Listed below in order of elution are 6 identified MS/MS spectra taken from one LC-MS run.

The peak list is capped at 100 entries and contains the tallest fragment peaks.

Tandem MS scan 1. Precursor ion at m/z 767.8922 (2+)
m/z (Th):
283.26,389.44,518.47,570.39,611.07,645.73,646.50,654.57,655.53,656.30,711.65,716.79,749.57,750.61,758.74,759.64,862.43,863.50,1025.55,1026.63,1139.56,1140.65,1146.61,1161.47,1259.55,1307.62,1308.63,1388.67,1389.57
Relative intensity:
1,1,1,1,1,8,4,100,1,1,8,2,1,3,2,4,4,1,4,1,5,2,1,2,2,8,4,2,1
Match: INPANYSEKELEK (almost certain, 99%)
Modified residues: none
Monoisotopic mass: 1533.7675 Da
Share of listed intensity explained: 80%
Identified fragments:
- y11++, 654.57
- b6-NH3, 656.30
- y12++, 711.65
- y7, 862.43
- y7 iso1, 863.50
- y8, 1025.55
- y8 iso1, 1026.63
- y9, 1139.56
- y9 iso1, 1140.65
- b10, 1146.61
- y11, 1307.62
- y11 iso1, 1308.63
- b12, 1388.67
- b12 iso1, 1389.57

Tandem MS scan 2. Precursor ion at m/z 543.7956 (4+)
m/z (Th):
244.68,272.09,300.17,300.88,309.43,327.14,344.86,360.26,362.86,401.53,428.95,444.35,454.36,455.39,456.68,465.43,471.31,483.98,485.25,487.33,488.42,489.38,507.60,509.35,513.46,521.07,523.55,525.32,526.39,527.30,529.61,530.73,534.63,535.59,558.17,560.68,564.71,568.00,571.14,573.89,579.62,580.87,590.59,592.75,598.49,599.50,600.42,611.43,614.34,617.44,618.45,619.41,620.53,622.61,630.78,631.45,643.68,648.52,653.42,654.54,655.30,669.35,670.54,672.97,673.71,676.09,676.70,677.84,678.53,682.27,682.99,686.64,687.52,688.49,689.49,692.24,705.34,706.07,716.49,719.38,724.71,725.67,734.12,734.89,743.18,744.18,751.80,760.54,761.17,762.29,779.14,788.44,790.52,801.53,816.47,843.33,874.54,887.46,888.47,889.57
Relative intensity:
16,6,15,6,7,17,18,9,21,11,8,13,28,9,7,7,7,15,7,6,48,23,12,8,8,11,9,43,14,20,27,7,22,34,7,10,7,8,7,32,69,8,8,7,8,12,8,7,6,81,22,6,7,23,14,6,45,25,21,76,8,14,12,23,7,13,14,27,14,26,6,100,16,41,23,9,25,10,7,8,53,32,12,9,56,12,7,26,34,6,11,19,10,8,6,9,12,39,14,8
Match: RPAEAQAYKVEQLAEGQRK (almost certain, 99%)
Modified residues: none
Monoisotopic mass: 2171.1447 Da
Share of listed intensity explained: 43%
Identified fragments:
- b7++, 362.86
- b8++, 444.35
- b4, 454.36
- b4 iso1, 455.39
- y4, 488.42
- b5, 525.32
- b5 iso1, 526.39
- y15+++, 573.89
- y10++, 579.62
- y5, 617.44
- y5 iso1, 618.45
- b11++, 622.61
- y11++, 643.68
- b6, 653.42
- b12++, 686.64
- y6, 688.49
- y6 iso1, 689.49
- b13++, 743.18
- y13++, 760.54
- y7, 801.53
- b15++, 843.33
- b8, 887.46
- b8 iso1, 888.47

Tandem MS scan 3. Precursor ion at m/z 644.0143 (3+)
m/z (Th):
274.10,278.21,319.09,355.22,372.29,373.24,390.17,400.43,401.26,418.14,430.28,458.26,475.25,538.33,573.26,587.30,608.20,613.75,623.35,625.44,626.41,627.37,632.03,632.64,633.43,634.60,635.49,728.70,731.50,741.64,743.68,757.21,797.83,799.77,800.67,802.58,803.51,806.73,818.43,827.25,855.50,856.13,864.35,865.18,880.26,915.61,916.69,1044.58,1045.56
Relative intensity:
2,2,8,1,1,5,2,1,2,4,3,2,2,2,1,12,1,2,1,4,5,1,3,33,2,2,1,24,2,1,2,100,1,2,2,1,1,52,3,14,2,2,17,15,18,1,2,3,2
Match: GNFVGPTILHYVKPEMK (almost certain, 99%)
Modified residues: none
Monoisotopic mass: 1929.0182 Da
Share of listed intensity explained: 74%
Identified fragments:
- y2, 278.21
- b3, 319.09
- b4-NH3, 401.26
- b4, 418.14
- b5-NH3, 458.26
- b5, 475.25
- y15+++, 587.30
- y5, 632.64
- y12++, 728.70
- y13++, 757.21
- y14++, 806.73
- b15++, 827.25
- y15++, 880.26

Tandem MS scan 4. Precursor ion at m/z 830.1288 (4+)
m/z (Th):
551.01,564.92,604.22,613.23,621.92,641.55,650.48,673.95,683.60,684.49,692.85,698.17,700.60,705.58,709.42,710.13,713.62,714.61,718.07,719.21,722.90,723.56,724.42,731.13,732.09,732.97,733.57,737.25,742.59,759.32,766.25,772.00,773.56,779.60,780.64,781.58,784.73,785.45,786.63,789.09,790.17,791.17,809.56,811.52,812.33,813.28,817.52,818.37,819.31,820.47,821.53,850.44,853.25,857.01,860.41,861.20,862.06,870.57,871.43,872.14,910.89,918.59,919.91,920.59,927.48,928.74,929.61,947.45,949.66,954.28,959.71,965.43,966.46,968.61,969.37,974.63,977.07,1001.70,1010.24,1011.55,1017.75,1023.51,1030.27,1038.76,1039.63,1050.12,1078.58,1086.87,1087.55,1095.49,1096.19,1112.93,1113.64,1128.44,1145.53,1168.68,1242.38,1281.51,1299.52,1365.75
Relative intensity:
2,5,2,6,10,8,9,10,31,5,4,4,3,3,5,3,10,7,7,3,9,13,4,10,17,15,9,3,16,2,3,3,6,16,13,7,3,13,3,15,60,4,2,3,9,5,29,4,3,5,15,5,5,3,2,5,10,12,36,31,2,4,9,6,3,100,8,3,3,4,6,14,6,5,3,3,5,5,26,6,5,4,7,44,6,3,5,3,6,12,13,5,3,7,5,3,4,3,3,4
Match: YSQKDDLDYNGYNYNVPLQMYDNNSKR (almost certain, 99%)
Modified residues: none
Monoisotopic mass: 3316.4731 Da
Share of listed intensity explained: 40%
Identified fragments:
- b5, 621.92
- b11++, 650.48
- y11++, 683.60
- b13-H2O++, 779.60
- b13++, 789.09
- y13++, 790.17
- b14++, 870.57
- y14++, 871.43
- y15++, 928.74
- y16++ or y8-NH3, 1010.24
- y17++, 1038.76
- y18++, 1095.49
- b10, 1242.38

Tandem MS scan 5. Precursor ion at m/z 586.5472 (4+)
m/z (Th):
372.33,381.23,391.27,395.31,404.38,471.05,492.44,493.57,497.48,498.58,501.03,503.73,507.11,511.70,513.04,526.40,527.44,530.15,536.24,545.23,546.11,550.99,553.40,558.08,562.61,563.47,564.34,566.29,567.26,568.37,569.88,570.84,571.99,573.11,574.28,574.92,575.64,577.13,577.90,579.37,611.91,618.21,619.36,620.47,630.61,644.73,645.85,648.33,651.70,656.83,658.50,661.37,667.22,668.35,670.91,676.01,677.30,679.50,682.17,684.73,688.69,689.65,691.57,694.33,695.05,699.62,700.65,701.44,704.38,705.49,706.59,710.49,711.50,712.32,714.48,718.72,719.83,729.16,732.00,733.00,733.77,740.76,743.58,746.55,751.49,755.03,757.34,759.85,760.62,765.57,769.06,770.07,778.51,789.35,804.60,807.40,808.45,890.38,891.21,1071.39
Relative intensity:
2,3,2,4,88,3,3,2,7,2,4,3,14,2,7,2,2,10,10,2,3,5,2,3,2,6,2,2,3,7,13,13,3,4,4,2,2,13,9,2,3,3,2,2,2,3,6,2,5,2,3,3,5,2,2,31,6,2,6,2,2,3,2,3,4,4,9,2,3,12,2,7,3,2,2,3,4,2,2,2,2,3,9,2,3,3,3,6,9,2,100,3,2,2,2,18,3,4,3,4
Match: WIHKLDFPTPDWPM[Oxidation]ATFPK (almost certain, 98%)
Modified residues: oxidation on M14
Monoisotopic mass: 2342.1558 Da
Share of listed intensity explained: 44%
Identified fragments:
- y7++, 404.38
- y4, 492.44
- y5, 563.47
- y5 iso1, 564.34
- b9++, 569.88
- b11++, 676.01
- y6, 710.49
- y6 iso1, 711.50
- b12++, 769.06
- y7, 807.40
- y7 iso1, 808.45

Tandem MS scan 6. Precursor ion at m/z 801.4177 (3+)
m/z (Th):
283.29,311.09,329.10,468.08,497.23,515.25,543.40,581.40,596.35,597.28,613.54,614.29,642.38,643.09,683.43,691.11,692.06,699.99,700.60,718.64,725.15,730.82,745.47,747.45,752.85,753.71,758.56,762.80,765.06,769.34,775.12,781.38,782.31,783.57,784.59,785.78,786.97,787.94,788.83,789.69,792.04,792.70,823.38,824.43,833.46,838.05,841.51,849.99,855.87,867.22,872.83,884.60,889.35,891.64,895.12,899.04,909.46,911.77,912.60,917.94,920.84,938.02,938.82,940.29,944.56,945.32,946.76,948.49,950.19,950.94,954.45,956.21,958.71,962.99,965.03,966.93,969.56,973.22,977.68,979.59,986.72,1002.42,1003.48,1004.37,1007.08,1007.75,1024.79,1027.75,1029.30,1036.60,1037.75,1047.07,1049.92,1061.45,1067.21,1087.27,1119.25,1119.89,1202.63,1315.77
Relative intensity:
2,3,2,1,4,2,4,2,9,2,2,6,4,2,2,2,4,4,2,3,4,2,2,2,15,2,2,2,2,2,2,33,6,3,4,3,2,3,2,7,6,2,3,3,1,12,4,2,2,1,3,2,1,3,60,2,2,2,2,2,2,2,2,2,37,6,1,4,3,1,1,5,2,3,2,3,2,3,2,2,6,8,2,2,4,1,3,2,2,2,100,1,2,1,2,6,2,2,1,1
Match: AGTVWVNLYDVVHPQAPFGGFK (highly likely, 90%)
Modified residues: none
Monoisotopic mass: 2401.2219 Da
Share of listed intensity explained: 60%
Identified fragments:
- b4-H2O, 311.09
- b5-H2O, 497.23
- b6-H2O, 596.35
- b6-H2O iso1, 597.28
- b6, 614.29
- y12++, 642.38
- y13++, 699.99
- y20-H2O+++, 752.85
- y14++, 781.38
- b8-H2O, 823.38
- b8-NH3, 824.43
- y15++, 838.05
- b8, 841.51
- y16++, 895.12
- y17++, 944.56
- y9, 948.49
- y18++, 1037.75
- y19++, 1087.27

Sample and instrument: The origin of the sample is Magallana gigas. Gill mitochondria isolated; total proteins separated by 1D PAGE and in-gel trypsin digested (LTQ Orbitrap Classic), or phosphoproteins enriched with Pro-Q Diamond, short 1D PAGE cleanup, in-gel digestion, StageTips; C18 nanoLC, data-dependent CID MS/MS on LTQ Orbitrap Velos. Experimental condition: material: gill mitochondria. Proteins were subjected to digestion with trypsin. Dissociation method: CID. Fragment tolerance: 0.5 m/z.